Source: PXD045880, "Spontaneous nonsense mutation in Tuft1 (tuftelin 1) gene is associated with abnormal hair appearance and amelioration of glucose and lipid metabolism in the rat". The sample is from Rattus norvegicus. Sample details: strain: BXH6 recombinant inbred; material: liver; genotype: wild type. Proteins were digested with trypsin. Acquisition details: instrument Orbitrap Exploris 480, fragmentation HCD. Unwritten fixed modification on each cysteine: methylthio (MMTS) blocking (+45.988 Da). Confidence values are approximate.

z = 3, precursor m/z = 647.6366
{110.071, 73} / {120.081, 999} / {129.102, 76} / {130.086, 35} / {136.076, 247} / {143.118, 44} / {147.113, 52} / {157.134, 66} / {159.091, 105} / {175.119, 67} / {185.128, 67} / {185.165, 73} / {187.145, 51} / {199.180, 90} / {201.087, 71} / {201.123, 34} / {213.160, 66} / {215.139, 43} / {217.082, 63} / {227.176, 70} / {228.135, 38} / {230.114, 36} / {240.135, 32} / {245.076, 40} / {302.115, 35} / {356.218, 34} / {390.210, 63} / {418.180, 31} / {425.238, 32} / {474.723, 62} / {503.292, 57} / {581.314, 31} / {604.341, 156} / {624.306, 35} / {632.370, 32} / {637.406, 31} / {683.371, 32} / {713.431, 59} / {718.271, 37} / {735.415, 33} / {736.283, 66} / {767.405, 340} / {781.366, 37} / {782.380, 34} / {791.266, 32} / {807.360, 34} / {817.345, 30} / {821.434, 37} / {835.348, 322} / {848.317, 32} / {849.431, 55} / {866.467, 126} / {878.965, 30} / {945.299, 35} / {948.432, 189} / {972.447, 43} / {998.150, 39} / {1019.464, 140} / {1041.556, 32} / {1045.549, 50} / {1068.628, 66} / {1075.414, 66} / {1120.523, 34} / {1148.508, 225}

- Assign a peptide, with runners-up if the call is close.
  DEDWNMGNIVYTLTNR
Confidence in the match: very strong, 99%

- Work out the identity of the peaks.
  {"767.405": "y6", "136.076": "imm(Y)", "604.341": "y5", "866.467": "y7", "159.091": "imm(W)", "175.119": "y1", "1075.414": "b9", "217.082": "a2", "390.210": "y3", "503.292": "y4", "245.076": "b2", "945.299": "b8-17", "791.266": "b6"}

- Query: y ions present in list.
  y1, y3, y4, y5, y6 and y7.

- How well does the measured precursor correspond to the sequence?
  The calculated value is m/z 647.6318, and the resulting error is +7.5 ppm.